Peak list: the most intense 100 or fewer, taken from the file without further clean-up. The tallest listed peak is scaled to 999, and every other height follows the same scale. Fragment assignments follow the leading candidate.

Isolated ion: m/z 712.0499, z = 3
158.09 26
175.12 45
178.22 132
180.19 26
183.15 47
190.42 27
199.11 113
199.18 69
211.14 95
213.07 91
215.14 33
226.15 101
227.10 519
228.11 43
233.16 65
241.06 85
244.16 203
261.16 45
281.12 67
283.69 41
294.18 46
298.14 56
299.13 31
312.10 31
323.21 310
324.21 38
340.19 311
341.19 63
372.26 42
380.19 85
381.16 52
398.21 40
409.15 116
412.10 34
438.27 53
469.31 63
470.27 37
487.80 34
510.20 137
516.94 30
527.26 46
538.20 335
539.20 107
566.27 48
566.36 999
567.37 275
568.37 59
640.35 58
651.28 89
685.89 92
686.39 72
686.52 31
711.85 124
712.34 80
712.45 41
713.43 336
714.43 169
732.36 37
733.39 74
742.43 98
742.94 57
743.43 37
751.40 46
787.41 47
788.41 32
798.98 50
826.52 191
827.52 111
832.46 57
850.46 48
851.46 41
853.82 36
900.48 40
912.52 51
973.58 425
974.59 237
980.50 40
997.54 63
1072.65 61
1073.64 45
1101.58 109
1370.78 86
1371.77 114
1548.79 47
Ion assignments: 244.16 = y2, 372.26 = y3, 469.31 = y4, 566.36 = y5, 283.69 = y5^2, 826.52 = y7, 973.58 = y8, 1072.65 = y9, 1370.78 = y13, 685.89 = y13^2, 742.43 = y14^2, 798.98 = y15^2, 241.06 = b2, 312.10 = b3, 409.15 = b4, 538.20 = b5, 651.28 = b6, 226.15 = y2-H2O, 213.07 = a2, 381.16 = a4, 510.20 = a5, 199.11 = internal-PE-CO, 227.10 = internal-PE, 233.16 = internal-FL-CO, 261.16 = internal-FL, 298.14 = internal-APE, 299.13 = internal-GGPS, 323.21 = internal-PPK, 340.19 = internal-PEL, 228.11 = internal-PE+i, 341.19 = internal-PEL+i, 539.20 = b5+i, 567.37 = y5+i, 568.37 = y5+2i, 742.94 = y14^2+i, 827.52 = y7+i, 974.59 = y8+i, 1371.77 = y13+i
Match: C[+39.9949]PAPELLGGPSVFLFPPKPK, more likely than not
Measured neutral mass: 2133.128 Da

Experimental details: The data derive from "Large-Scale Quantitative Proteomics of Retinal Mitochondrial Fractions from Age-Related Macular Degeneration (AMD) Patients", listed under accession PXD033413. The sample was sourced from Homo sapiens. Sample conditions: material: retinal pigment epithelium, organelle-enriched fraction; clinical group: early AMD (Minnesota Grading System stage 2). Digested with trypsin. Spectra from Orbitrap Fusion Lumos.